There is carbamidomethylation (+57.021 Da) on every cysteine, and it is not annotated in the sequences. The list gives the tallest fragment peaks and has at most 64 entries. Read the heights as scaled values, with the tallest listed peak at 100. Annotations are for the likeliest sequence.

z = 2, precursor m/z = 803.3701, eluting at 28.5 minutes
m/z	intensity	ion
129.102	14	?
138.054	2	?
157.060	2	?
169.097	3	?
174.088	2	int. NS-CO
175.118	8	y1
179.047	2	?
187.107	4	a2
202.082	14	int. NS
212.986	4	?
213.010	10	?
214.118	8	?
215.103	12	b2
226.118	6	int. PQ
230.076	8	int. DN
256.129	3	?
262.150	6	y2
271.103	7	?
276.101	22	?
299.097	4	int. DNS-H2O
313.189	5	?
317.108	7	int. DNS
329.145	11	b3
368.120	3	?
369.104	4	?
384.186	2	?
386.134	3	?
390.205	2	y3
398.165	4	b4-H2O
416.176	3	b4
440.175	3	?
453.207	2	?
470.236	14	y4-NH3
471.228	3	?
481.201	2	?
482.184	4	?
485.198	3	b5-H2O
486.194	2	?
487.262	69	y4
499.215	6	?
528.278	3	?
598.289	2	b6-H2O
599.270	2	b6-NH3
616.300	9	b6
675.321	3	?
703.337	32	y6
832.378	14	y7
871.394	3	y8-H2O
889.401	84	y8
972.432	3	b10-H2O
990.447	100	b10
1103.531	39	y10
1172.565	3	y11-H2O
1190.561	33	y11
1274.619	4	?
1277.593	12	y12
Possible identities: {"VDNSSLTGESEPQSR": "confident, 99%"}
Precursor error: -1.3 ppm; Order taken from the database: V1-D2

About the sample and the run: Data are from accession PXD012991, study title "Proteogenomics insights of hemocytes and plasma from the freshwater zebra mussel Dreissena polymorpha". The origin of the sample is Dreissena polymorpha. Proteolytic enzyme: trypsin. The instrument was Q Exactive.